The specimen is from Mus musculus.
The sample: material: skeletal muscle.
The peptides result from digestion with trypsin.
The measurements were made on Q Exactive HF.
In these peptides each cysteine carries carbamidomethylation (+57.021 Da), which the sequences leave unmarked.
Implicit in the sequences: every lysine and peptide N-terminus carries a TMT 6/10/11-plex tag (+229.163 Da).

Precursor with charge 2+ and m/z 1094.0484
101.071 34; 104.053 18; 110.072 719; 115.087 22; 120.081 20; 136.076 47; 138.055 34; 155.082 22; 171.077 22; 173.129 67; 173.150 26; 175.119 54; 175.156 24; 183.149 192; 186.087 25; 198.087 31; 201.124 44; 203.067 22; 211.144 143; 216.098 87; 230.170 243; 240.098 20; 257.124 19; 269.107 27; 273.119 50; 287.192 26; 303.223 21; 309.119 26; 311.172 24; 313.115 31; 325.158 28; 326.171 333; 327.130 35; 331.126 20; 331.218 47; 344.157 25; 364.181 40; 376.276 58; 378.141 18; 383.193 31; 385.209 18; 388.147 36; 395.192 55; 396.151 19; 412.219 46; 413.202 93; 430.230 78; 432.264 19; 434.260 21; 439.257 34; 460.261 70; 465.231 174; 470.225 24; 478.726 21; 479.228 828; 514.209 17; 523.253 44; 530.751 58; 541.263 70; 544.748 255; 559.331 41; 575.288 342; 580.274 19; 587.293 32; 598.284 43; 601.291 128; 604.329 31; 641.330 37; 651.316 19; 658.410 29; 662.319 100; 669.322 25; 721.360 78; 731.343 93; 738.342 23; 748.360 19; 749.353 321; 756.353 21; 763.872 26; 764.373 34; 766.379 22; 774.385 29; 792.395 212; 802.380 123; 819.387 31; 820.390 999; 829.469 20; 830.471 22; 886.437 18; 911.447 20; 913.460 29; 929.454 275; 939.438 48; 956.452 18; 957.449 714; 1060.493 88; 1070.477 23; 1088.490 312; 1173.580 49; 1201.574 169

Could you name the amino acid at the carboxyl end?
V, valine.

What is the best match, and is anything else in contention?
#1 TEDSSAHMLPLDSQGASLV, 0.99

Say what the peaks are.
mz,ion
331.218,b_1
460.261,b_2
575.288,b_3
662.319,b_4
749.353,b_5
820.390,b_6
957.449,b_7
1088.490,b_8
1201.574,b_9
601.291,b_9^2
763.872,b_12^2
731.343,b_5-18
802.380,b_6-18
939.438,b_7-18
1070.477,b_8-18
303.223,a_1
432.264,a_2
721.360,a_5
792.395,a_6
929.454,a_7
1060.493,a_8
1173.580,a_9
173.129,internal SL-28
183.149,internal LP-28
186.087,internal QG
198.087,internal SQ-18
201.124,internal SL
203.067,internal DS
211.144,internal LP
216.098,internal SQ
257.124,internal QGA
269.107,internal HM
273.119,internal SQG
313.115,internal DSQ-18
326.171,internal PLD
331.126,internal DSQ
344.157,internal SQGA
388.147,internal DSQG
413.202,internal PLDS
439.257,internal LPLD
541.263,internal PLDSQ
598.284,internal PLDSQG
101.071,immonium Q
104.053,immonium M
110.072,immonium H
230.170,cleaved tag
764.373,b_12^2 M+1

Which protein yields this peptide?
Protein phosphatase 1 regulatory subunit 1A (Ppp1r1a, Q9ERT9), residues 153 to 171.